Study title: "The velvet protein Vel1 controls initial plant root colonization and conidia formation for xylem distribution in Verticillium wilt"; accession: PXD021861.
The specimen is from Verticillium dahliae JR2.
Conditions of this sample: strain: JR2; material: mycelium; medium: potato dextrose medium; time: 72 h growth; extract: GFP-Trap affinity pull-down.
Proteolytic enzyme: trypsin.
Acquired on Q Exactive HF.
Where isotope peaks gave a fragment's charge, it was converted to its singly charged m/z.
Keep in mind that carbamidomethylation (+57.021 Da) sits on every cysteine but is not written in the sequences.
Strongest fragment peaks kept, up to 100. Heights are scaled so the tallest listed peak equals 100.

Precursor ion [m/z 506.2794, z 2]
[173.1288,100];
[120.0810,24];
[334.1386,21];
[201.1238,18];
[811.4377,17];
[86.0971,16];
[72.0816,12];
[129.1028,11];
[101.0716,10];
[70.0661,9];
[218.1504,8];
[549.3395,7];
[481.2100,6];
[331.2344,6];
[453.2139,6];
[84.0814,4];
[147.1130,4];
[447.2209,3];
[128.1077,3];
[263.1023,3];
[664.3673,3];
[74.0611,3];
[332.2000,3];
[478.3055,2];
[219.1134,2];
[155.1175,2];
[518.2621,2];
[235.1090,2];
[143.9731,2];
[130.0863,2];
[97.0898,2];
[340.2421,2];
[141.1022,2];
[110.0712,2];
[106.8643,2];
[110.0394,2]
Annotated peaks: 72.08 imm V, 74.06 a1, 84.08 imm K-NH3, 86.10 imm L/I, 120.08 imm F, 129.10 y1-H2O, 130.09 y1-NH3, 147.11 y1, 173.13 a2, 201.12 b2, 218.15 y2, 219.11 int AF, 235.11 int FD-CO, 263.10 int FD, 331.23 y3, 332.20 int AFL, 334.14 int FDA, 447.22 int DAFL, 478.31 y4, 481.21 int FDAF, 549.34 y5, 664.37 y6, 811.44 y7
Leading candidate: TVFDAFLAK (confident, 99%)
Modifications: none
Mass error: +0.6 ppm
Share of listed intensity explained: 86%
Bond coverage: 7 of 8
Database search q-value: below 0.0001
Observed mass: 1010.544 Da
Residues whose order the peaks leave open: T1-V2